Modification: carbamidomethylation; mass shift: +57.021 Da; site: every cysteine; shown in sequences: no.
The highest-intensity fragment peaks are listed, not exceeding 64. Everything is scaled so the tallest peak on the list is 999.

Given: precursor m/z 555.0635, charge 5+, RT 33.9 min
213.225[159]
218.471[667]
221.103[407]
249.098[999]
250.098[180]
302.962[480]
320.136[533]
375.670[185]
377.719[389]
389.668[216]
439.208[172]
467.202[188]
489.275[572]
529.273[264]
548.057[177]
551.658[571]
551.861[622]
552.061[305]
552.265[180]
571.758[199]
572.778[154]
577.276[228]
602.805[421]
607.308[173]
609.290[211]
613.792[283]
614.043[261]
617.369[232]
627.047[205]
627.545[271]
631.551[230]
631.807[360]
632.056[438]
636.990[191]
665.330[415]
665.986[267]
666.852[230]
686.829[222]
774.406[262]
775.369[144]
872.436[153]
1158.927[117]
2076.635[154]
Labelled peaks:
ion	m/z
b2	249.098
parent-NH3^5 13C	551.861
y4	489.275
parent-NH3^5	551.658
b3	320.136
y10^2	602.805
y18^3	665.330
a2	221.103
y6^2	377.719
parent-NH3^5 13C2	552.061
y9^2	529.273
y13^2	774.406
y5	617.369
y11^2	666.852
b7^2	389.668
b4	467.202
parent-NH3^5 13C3	552.265
y16^3	607.308
a4	439.208
Potential peptides:
  [-17.0265]-QHAFSSHSSGSQSQKFSSEHKNLSR, probability 0.99
Modified residues: cyclisation to pyroglutamate on the N-terminus
Molecular formula: C116H175N39O41
Mass error: +0.1 ppm
Matched intensity: 55%
Bonds covered: 12 of 24
Measured neutral mass: 2770.281 Da
Order taken from the database: Q1-H2, S5-H7, G10-Q12, S13-Q14, S17-E19, N22-R25

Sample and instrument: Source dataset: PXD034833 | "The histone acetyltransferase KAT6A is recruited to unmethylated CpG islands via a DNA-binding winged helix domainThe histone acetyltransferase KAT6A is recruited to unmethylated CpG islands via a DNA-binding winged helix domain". The origin of the sample is Homo sapiens. The sample was digested using trypsin. The peptide ions were fragmented by HCD; the mass spectrometer was Q Exactive HF.